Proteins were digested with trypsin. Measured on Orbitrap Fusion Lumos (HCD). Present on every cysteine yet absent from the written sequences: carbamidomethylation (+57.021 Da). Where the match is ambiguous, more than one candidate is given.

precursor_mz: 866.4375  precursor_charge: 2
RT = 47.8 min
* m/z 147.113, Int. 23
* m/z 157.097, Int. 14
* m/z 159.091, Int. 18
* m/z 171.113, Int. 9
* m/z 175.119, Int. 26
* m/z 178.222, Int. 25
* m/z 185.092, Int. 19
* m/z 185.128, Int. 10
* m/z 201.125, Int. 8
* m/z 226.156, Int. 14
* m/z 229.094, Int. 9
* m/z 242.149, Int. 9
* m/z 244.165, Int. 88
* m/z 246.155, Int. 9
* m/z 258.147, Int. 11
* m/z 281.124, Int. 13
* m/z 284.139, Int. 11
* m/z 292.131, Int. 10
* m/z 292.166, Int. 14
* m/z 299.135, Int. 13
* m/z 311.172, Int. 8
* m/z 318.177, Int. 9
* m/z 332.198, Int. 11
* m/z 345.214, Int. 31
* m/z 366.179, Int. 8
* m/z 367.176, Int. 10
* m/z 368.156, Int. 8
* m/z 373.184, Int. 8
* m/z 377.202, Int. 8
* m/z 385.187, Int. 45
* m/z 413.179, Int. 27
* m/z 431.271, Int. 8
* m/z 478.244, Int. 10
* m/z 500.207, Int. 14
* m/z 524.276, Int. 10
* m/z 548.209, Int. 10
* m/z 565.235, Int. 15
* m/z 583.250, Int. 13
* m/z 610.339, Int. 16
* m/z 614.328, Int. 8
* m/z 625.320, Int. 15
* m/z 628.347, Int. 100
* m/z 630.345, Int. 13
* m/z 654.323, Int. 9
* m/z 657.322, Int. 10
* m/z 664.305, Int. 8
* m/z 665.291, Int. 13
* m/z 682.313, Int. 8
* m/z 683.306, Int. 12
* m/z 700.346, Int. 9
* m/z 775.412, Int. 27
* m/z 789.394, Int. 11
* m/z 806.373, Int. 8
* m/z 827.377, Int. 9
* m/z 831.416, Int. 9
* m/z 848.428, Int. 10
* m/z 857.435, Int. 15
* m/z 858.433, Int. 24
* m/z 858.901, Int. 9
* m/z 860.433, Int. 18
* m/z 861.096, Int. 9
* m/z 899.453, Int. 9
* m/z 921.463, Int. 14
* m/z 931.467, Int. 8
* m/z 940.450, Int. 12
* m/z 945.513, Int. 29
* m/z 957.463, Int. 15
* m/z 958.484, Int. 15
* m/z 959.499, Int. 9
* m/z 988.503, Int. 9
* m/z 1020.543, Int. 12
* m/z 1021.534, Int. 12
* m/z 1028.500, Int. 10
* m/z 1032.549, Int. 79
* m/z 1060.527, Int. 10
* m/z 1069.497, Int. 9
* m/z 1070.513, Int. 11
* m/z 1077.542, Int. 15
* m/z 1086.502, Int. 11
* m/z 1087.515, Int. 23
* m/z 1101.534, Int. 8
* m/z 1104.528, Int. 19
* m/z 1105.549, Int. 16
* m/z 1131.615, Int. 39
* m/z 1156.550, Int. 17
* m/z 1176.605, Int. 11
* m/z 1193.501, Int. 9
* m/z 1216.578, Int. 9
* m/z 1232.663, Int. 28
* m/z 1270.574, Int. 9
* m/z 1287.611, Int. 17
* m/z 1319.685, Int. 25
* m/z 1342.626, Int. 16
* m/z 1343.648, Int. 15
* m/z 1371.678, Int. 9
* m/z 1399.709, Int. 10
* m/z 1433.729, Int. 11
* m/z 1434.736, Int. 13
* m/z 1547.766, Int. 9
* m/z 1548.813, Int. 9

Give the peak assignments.
y(1)+	147.113
y(2)+	244.165
y(3)+	345.214
y(5)+	628.347
y(6)+	775.412
y(8)+	945.513
y(9)+	1032.549
y(10)+	1131.615
y(11)+	1232.663
y(12)+	1319.685
y(13)+	1433.729
y(14)+	1547.766
b(2)+	185.092
b(3)+	299.135
b(4)+	413.179
b(5)+	500.207
b(10)+	957.463
b(11)+	1104.528
y(2)-H2O+	226.156
y(5)-H2O+	610.339
b(3)-H2O+	281.124
b(6)-H2O+	583.250
b(7)-H2O+	682.313
b(7)-NH3+	683.306
b(11)-NH3+	1087.515
a(2)+	157.097
precursor-H2O++	857.435
internal GL	171.113
internal TV	201.125
internal NN	229.094
internal SGL	258.147
internal PW	284.139
internal PWT-H2O	367.176
internal PWT	385.187
W immonium	159.091
y(13)+ M+1	1434.736

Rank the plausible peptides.
PSNNSTVSGLFPWTPK [confident]

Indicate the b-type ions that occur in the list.
b2, b3, b4, b5, b10 and b11.